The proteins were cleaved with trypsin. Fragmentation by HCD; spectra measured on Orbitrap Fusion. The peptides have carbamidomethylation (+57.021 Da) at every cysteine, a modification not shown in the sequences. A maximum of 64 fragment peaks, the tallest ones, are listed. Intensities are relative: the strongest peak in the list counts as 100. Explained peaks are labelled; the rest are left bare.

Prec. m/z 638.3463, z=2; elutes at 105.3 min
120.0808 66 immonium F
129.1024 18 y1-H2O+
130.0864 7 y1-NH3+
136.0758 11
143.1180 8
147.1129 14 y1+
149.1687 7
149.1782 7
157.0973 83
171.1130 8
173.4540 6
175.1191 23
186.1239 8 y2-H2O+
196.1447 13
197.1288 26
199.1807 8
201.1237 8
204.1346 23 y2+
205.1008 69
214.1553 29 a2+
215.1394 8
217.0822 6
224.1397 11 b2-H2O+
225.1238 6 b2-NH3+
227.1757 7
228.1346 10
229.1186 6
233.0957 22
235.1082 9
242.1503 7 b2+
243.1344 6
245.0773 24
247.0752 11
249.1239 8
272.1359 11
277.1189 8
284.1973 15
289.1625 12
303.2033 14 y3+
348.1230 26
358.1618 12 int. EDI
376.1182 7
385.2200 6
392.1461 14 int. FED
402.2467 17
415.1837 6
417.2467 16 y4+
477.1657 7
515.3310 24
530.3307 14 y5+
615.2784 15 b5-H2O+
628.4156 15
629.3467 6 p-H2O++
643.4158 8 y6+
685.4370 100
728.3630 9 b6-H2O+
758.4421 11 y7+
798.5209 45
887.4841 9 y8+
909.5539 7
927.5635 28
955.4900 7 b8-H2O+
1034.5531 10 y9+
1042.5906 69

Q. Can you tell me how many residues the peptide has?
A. It has 11 residues.

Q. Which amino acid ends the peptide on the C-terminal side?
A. That is lysine (K).

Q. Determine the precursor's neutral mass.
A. The neutral mass is 1274.678 Da, from (m/z − 1.00728) × 2.

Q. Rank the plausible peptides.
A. QLFEDILNVGK [fairly high, 90%]
Further peaks fit a co-eluting peptide: TMDELGLLLNR, charge 2, m/z 637.84; its peaks: y1+ 175.1191, b2+ 233.0957, y2+ 289.1625, b3+ 348.1230, y3+ 402.2467, b4+ 477.1657, y4+ 515.3310, y5+ 628.4156, y6+ 685.4370, y7+ 798.5209, y8+ 927.5635, y9+ 1042.5906